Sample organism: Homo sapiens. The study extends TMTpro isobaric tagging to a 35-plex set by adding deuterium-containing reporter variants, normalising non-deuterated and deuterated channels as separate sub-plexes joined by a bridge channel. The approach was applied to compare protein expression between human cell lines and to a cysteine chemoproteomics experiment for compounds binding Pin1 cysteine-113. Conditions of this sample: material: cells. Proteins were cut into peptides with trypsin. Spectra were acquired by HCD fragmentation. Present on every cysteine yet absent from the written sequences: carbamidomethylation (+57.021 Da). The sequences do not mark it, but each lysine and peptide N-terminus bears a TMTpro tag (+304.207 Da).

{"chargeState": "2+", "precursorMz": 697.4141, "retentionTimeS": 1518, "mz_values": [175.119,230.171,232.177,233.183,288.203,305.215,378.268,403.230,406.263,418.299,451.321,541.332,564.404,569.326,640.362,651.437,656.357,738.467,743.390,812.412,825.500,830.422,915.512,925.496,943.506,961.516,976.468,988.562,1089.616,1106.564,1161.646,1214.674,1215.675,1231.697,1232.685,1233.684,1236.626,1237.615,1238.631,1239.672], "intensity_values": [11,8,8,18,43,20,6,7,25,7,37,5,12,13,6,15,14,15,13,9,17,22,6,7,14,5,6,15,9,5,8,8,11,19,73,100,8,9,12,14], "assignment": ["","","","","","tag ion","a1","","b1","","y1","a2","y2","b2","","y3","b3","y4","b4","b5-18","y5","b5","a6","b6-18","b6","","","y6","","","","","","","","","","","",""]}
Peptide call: TYSSSLK, 0.99
Modifications: only the fixed ones | Error: +1.9 ppm | Explained intensity: 40% | From protein: Ladinin-1 (LAD1, O00515) | Position in protein: 361-367 | Measured neutral mass: 1392.814 Da